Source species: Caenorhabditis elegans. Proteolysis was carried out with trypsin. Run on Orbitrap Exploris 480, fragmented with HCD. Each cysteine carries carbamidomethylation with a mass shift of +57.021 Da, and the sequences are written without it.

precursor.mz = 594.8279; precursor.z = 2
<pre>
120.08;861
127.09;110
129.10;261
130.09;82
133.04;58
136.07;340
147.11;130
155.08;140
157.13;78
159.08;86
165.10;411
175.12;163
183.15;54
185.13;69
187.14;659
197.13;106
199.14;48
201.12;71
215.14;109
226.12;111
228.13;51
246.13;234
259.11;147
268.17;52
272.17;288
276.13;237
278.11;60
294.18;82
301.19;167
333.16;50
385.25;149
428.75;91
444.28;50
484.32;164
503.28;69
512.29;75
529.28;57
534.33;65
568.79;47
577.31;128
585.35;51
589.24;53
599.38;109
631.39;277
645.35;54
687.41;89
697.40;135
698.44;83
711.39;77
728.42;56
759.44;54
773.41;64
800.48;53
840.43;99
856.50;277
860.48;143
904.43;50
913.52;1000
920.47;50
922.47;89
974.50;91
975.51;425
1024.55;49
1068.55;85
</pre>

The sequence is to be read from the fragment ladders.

Taking the precursor at m/z 594.8279 with its charge of 2+, we get a neutral mass of 1187.641 Da.

y ions read from the C-terminal end; the starting point is water plus a proton (19.018):
y1 175.12: +156.10 = R
y2 272.17: +97.05 = P
y3 385.25: +113.08 = L/I
y4 484.32: +99.07 = V
y5 631.39: +147.07 = F
y6 759.44: +128.05 = Q
y7 856.50: +97.06 = P
y8 913.52: +57.02 = G
From the final y ion to the full peptide (MH+): 275.13 = perhaps F + Q, or K + M(+15.99) (order unknown)

The b-ion series, read from the N-terminus, with a start of 1.007 (one proton):
b2 276.13: +275.12 = perhaps F + Q, or K + M(+15.99) (order unknown)
b3 333.16: +57.03 = G

Combined: <gap 275.12>GPQFVLPR. These steps give only the mass of each gap. L is written for L/I.

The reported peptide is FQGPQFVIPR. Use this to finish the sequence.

275.12 = FQ (calculated 275.127)
The whole peptide comes to 1187.645 Da, against 1187.641 measured.

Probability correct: 99%
Ions assigned: y8 913.52, imm. F 120.08, y2 272.17, y5 631.39, y7 856.50, b2 276.13, y4 484.32, y1 175.12, y3 385.25, b2-NH3 259.11, y7^2+ 428.75, y6 759.44, b3 333.16, y9-NH3 1024.55